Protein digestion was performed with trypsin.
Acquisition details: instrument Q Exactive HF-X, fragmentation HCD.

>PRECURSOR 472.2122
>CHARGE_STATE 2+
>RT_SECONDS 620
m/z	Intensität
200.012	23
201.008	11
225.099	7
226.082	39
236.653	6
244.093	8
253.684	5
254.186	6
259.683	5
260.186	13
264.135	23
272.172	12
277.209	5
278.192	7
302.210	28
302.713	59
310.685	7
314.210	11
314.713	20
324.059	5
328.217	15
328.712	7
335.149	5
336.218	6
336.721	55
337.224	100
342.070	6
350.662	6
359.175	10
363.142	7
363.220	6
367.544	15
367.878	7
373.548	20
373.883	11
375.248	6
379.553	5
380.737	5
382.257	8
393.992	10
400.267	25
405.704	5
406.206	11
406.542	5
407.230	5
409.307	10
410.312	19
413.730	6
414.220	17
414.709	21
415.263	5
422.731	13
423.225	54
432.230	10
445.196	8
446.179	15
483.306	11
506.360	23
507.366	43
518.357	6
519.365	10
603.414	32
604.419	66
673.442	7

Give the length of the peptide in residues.
Number of residues: 7.

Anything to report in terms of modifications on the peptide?
Yes, namely cyclisation to pyroglutamate on the N-terminus and phosphorylation on T4.

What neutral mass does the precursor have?
Result 942.410 Da; calc: (m/z − 1.00728) × 2.

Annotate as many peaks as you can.
ion	m/z
y3 +PRK	400.267
b2 +[-17.0265]-QN	226.082
b3 +H	363.142
y3-H2O	382.257
y4-H3PO4	483.306
y5-H3PO4^2+	310.685
y5-H2O^2+	350.662
b4-H3PO4	446.179
a3	335.149
precursor-H3PO4^2+	423.225

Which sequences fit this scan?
{"[-17.0265]-QNHT[+79.9663]PRK": 0.95}

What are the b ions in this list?
b2 and b3.

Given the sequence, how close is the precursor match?
Theoretical m/z 472.2109; mass error +2.7 ppm.

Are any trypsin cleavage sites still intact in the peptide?
Missed after R6; count 1.